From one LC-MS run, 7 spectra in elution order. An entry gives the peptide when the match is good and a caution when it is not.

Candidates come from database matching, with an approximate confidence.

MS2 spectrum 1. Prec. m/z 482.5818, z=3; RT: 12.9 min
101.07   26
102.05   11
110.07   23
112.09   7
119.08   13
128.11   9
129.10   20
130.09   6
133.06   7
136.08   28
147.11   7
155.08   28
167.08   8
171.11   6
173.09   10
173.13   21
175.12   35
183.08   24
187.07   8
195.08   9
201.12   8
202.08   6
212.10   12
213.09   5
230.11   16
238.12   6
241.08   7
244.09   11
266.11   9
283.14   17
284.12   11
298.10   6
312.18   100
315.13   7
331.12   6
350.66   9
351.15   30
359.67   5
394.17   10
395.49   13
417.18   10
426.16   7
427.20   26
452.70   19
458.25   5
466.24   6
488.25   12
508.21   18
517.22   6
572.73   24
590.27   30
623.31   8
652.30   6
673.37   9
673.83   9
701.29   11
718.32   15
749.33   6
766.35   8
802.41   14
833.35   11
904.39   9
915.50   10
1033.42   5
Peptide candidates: {"VTSNELEK(+57.02)ANQR": 0.40, "none of these": 0.60}
Assignments:
| m/z | ion |
|---|---|
| 175.12 | y1 |
| 101.07 | Q immonium |
| 173.13 | a2 |
| 802.41 | y6 |
| 488.25 | y4 |
| 102.05 | E immonium |
| 915.50 | y7 |
| 673.83 | y11^2+ |
| 673.37 | y5 |
| 623.31 | y10^2+ |
| 201.12 | b2 |
| 112.09 | R-NH3 immonium |
| 458.25 | y7^2+ |

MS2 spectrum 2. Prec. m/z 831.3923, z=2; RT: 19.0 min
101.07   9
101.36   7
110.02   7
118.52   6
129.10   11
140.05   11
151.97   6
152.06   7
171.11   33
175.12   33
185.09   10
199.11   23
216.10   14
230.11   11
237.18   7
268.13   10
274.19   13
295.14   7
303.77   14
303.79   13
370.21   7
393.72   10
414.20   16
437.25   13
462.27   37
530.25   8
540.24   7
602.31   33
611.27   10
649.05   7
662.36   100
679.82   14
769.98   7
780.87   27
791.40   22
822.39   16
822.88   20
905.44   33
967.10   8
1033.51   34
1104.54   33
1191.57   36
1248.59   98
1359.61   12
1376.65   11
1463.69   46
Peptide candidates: {"TPSQGSAQNEPQYVR": 0.75, "none of these": 0.25}
Assignments:
| m/z | ion |
|---|---|
| 662.36 | y5 |
| 1248.59 | y11 |
| 1463.69 | y13 |
| 1191.57 | y10 |
| 1033.51 | y8 |
| 1104.54 | y9 |
| 171.11 | a2 |
| 175.12 | y1 |
| 905.44 | y7 |
| 780.87 | y14^2+ |
| 199.11 | b2 |
| 791.40 | y6 |
| 822.88 | precursor-NH3^2+ |
| 822.39 | precursor-H2O^2+ |
| 414.20 | b4 |
| 679.82 | y12-H2O^2+ |
| 216.10 | int. SQ |
| 437.25 | y3 |
| 274.19 | y2 |
| 1359.61 | y12-NH3 |
| 1376.65 | y12 |
| 611.27 | b7-H2O |
| 268.13 | b3-H2O |
| 185.09 | int. PS |
| 101.07 | Q immonium |
| 540.24 | b6-H2O |

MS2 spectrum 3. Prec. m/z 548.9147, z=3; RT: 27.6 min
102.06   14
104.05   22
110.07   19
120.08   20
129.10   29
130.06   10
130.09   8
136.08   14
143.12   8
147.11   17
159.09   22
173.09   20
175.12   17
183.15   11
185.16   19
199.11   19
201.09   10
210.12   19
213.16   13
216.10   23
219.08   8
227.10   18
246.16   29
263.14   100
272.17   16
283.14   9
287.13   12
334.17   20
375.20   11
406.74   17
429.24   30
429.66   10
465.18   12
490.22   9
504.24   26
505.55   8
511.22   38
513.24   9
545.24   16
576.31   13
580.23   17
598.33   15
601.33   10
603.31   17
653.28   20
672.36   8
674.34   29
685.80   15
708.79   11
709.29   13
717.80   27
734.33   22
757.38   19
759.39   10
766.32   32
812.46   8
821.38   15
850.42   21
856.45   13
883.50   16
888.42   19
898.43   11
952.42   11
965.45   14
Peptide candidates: {"LPETDHMM(+15.99)AVEEAR": 0.95}
Backbone bonds with an ion: 12 of 13; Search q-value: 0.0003; Cleavage: one end was not made by the enzyme
Assignments:
| m/z | ion |
|---|---|
| 511.22 | y13^3+ |
| 766.32 | y13^2+ |
| 246.16 | y2 |
| 674.34 | y6 |
| 717.80 | y12^2+ |
| 504.24 | y4 |
| 104.05 | M immonium |
| 734.33 | y13-CH4SO^2+ |
| 653.28 | y11^2+ |
| 888.42 | y8-CH4SO |
| 110.07 | H immonium |
| 757.38 | y7-CH4SO |
| 580.23 | int. PETDH |
| 603.31 | y5 |
| 175.12 | y1 |
| 545.24 | y9^2+ |
| 685.80 | y12-CH4SO^2+ |
| 821.38 | y7 |
| 102.06 | E immonium |
| 709.29 | y12-H2O^2+ isotope |
| 375.20 | y3 |
| 183.15 | a2 |
| 708.79 | y12-H2O^2+ |
| 952.42 | y8 |
| 513.24 | y9-CH4SO^2+ |

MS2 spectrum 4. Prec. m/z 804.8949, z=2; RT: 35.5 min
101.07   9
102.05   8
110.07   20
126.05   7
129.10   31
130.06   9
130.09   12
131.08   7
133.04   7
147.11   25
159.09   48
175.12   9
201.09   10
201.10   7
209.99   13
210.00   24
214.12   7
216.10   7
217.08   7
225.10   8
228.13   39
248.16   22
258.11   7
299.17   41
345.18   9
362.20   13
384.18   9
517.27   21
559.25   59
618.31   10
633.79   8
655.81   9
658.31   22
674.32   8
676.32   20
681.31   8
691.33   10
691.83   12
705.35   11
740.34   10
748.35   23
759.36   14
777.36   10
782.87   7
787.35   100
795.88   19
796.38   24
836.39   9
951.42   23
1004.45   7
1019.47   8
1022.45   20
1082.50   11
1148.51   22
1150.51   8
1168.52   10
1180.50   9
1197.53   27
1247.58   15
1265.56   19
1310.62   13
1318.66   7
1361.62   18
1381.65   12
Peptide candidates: {"INALDNEVQEVNTK + a sodium ion in place of a proton (+21.982 Da) (site open)": 0.90}
Assignments:
| m/z | ion |
|---|---|
| 299.17 | b3 |
| 228.13 | b2 |
| 129.10 | y1-H2O |
| 1197.53 | y10 |
| 147.11 | y1 |
| 796.38 | precursor-NH3^2+ |
| 748.35 | y13^2+ |
| 1148.51 | b10 |
| 248.16 | y2 |
| 795.88 | precursor-H2O^2+ |
| 1361.62 | b12 |
| 1247.58 | b11 |
| 362.20 | y3 |
| 1310.62 | y11 |
| 691.83 | y12^2+ isotope |
| 130.09 | y1-NH3 |
| 1381.65 | y12 |
| 1082.50 | y9 |
| 691.33 | y12^2+ |
| 740.34 | y6 |
| 101.07 | Q immonium |
| 345.18 | y3-NH3 |
| 1180.50 | y10-NH3 |
| 655.81 | y11^2+ |
| 102.05 | E immonium |

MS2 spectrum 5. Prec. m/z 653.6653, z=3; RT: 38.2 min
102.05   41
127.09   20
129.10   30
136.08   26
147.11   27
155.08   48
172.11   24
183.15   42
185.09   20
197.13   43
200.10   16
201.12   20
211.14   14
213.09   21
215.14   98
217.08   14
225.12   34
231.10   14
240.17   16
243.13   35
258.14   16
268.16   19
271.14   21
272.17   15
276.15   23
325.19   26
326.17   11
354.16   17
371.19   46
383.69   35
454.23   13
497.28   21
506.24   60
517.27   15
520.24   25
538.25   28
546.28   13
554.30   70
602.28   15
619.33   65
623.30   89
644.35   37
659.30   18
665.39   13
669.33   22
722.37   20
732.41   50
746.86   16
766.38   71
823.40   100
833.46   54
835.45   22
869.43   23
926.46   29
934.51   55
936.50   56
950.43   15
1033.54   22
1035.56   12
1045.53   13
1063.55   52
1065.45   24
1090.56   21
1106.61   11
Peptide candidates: unassigned

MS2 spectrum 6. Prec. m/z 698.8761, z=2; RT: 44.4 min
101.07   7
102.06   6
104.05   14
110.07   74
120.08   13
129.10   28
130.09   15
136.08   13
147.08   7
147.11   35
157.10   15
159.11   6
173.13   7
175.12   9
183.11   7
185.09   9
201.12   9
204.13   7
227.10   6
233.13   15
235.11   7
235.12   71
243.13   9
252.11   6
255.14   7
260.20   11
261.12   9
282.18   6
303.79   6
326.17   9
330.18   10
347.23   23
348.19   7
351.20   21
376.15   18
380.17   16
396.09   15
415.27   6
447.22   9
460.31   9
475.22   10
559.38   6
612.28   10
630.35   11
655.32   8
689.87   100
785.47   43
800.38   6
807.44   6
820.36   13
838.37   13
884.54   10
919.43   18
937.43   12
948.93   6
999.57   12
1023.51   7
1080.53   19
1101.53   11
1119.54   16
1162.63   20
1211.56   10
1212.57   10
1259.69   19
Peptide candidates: {"HPYDVPEVISLK": 0.99}
Backbone bonds with an ion: 10 of 11; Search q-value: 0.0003; Cleavage: one end was not made by the enzyme
Assignments:
| m/z | ion |
|---|---|
| 689.87 | precursor-H2O^2+ |
| 110.07 | H immonium |
| 235.12 | b2 |
| 785.47 | y7 |
| 147.11 | y1 |
| 129.10 | y1-H2O |
| 347.23 | y3 |
| 1162.63 | y10 |
| 1259.69 | y11 |
| 919.43 | b8-H2O |
| 376.15 | int. PYD |
| 380.17 | b3-H2O |
| 1119.54 | b10-H2O |
| 130.09 | y1-NH3 |
| 233.13 | int. PY-CO |
| 838.37 | b7 |
| 136.08 | Y immonium |
| 820.36 | b7-H2O |
| 937.43 | b8 |
| 999.57 | y9 |
| 260.20 | y2 |
| 630.35 | y11^2+ |
| 884.54 | y8 |
| 612.28 | b5 |
| 475.22 | int. PYDV |
| 460.31 | y4 |
| 326.17 | int. VPE |
| 201.12 | int. IS |
| 261.12 | int. PY |
| 173.13 | int. IS-CO |
| 183.11 | int. IS-H2O |
| 559.38 | y5 |
| 227.10 | int. PE |
| 102.06 | E immonium |

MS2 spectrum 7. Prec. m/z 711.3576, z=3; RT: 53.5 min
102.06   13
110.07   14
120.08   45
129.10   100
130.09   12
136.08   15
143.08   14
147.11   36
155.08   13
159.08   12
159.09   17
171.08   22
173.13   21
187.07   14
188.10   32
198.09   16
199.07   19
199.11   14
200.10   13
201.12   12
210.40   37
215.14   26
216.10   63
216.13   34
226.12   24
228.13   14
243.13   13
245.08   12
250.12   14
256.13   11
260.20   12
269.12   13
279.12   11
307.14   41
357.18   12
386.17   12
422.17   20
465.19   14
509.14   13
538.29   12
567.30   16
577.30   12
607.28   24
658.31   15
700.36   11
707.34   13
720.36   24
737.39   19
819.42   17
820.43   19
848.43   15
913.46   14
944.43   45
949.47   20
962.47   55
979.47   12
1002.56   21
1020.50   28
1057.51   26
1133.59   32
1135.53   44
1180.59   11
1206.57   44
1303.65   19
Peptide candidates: {"SKADAQVEDLLNQLK(+57.02)DC(+57.02)K": 0.75, "none of these": 0.25}
Assignments:
| m/z | ion |
|---|---|
| 129.10 | y1-H2O |
| 962.47 | y7 |
| 944.43 | b9 |
| 307.14 | y2 |
| 147.11 | y1 |
| 216.13 | b2 |
| 1057.51 | b10 |
| 720.36 | y5 |
| 607.28 | y4 |
| 422.17 | y3 |
| 1303.65 | y10 |
| 848.43 | y6 |
| 913.46 | b16^2+ |
| 199.11 | b2-NH3 |
| 102.06 | E immonium |
| 357.18 | int. QVE |
| 130.09 | y1-NH3 |
| 538.29 | y8^2+ |
| 386.17 | int. ADAQ |
| 700.36 | b7 |

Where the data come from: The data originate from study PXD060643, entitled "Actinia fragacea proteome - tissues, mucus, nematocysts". Sample origin: Actinia fragacea. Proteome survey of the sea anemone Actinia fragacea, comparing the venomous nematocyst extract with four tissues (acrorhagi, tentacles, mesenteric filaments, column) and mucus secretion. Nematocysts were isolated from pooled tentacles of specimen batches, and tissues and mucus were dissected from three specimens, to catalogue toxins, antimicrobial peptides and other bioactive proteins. Conditions of this sample: extract: SDT buffer protein extract, trypsin digest. The enzyme used for digestion was trypsin. Instrument = Q Exactive HF; fragmentation = HCD.